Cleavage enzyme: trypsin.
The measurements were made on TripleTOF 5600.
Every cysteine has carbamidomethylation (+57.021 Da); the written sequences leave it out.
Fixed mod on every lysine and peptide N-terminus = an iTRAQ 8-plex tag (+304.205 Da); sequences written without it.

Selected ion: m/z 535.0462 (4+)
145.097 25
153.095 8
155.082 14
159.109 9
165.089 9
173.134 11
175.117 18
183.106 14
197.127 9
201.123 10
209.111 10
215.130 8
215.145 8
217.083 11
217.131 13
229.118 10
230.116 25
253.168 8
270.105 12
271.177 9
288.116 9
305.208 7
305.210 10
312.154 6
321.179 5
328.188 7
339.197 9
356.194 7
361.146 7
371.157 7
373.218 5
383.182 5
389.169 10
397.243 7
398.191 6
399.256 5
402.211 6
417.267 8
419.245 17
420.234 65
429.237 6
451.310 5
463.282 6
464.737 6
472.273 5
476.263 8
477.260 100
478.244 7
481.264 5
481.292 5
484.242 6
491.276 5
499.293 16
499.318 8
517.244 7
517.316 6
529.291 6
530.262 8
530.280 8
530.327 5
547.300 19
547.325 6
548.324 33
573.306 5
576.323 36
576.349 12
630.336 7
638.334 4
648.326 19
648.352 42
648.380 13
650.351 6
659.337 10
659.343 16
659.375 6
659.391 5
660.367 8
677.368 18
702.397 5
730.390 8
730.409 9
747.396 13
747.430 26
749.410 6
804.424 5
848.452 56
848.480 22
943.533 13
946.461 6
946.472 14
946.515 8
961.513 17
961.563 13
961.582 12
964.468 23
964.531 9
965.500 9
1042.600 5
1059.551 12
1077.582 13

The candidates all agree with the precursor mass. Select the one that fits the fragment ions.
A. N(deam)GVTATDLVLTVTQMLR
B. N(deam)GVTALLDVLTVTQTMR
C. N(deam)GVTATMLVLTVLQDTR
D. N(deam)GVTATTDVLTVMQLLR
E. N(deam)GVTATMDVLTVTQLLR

A, i.e. N(deam)GVTATDLVLTVTQMLR.

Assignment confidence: secure, 99%
Peaks accounted for: 175.117 [y1], 419.245 [y3], 547.300 [y4], 648.352 [y5], 747.430 [y6], 848.452 [y7], 961.563 [y8], 420.234 [b1], 477.260 [b2], 576.323 [b3], 677.368 [b4], 1077.582 [b8], 271.177 [y2-NH3], 402.211 [y3-NH3], 529.291 [y4-H2O], 530.280 [y4-NH3], 630.336 [y5-H2O], 730.390 [y6-NH3], 943.533 [y8-H2O], 472.273 [y8-H2O++], 1042.600 [y9-H2O], 659.375 [b4-H2O], 730.409 [b5-H2O], 946.472 [b7-H2O], 1059.551 [b8-H2O], 548.324 [a3], 201.123 [internal VT], 217.083 [internal TD], 229.118 [internal DL], 270.105 [internal ATD-H2O], 288.116 [internal ATD], 328.188 [internal DLV], 389.169 [internal TATD], 305.210 [cleaved tag]